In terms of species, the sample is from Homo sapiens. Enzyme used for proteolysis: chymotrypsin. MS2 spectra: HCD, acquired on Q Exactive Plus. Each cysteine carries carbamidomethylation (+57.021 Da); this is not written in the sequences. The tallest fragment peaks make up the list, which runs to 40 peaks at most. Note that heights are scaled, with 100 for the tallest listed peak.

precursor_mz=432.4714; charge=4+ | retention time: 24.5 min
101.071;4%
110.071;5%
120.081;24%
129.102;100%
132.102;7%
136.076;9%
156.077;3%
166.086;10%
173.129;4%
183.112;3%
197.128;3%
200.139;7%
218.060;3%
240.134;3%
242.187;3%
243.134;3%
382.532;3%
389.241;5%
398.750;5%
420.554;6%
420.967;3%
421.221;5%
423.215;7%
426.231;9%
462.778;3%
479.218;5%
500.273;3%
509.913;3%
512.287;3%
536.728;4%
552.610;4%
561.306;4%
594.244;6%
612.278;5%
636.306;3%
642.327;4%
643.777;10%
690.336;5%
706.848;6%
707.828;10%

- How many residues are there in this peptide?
  The peptide is 15 residues long.

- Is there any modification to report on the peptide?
  Modifications to report: none.

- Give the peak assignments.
  166.09 y1 +F, 612.28 y5, 479.22 y8^2 +CGK, 536.73 y9^2 +D, 594.24 y10^2 +D, 643.78 y11^2 +V, 707.83 y12^2 +K, 509.91 y13^3 +I, 552.61 y14^3 +K, 200.14 b2 +AK, 183.11 b2-NH3, 120.08 immonium F

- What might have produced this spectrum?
  AKIKVDDCGKTKGCF
Confidence: 0.99
Close rivals: none in contention

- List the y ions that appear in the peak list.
  y1, y5, y8, y9, y10, y11, y12, y13 and y14.

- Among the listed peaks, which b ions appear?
  b2.

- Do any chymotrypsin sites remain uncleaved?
  Count: 0.

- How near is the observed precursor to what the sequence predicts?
  The theoretical value, m/z 432.4708, yields a relative error of +1.3 ppm.